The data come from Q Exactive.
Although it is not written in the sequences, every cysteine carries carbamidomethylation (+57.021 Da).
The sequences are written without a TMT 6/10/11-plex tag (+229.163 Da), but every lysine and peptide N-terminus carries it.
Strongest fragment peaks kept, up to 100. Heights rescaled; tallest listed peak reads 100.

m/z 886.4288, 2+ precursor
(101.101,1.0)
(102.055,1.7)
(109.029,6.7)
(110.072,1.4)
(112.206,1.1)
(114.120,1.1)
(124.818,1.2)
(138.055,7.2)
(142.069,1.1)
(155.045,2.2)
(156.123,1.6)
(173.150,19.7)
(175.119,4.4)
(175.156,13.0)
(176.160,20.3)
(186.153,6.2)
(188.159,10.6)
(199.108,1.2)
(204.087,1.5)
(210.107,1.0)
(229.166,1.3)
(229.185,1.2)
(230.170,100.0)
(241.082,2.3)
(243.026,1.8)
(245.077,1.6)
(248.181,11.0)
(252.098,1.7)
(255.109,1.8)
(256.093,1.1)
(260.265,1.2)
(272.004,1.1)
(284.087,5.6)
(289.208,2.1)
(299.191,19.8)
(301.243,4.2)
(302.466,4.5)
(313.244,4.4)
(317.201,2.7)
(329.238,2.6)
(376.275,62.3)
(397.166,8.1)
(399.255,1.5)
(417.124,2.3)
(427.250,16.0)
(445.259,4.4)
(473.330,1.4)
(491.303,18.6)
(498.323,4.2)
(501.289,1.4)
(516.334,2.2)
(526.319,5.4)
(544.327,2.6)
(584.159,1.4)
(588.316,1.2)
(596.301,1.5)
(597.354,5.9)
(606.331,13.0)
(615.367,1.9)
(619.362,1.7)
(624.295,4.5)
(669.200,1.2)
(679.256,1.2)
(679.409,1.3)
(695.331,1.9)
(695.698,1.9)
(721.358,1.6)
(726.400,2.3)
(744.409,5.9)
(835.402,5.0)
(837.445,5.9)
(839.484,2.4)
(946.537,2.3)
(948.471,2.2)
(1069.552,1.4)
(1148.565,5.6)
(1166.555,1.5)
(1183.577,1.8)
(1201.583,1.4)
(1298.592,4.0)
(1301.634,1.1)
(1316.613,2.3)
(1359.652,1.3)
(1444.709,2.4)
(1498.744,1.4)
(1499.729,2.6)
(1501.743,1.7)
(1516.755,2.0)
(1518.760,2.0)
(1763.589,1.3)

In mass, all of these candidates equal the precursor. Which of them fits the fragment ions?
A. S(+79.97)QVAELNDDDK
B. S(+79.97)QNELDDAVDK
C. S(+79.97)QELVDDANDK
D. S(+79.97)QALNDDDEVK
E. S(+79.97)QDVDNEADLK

Candidate A.

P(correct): 99%
Fragment annotation:
ion	m/z
E immonium	102.06
cleaved tag	230.17
y1	376.28
b1	397.17
b2-H3PO4	427.25
y2	491.30
b3-H3PO4	526.32
y3-H2O	588.32
a3	596.30
b4-H3PO4	597.35
y3	606.33
b3	624.30
b4	695.33
y4	721.36
b5-H3PO4	726.40
y5	835.40
prec-H3PO4^2	837.45
b6-H3PO4	839.48
y8	1148.57
b9-H3PO4	1183.58
b10-H3PO4	1298.59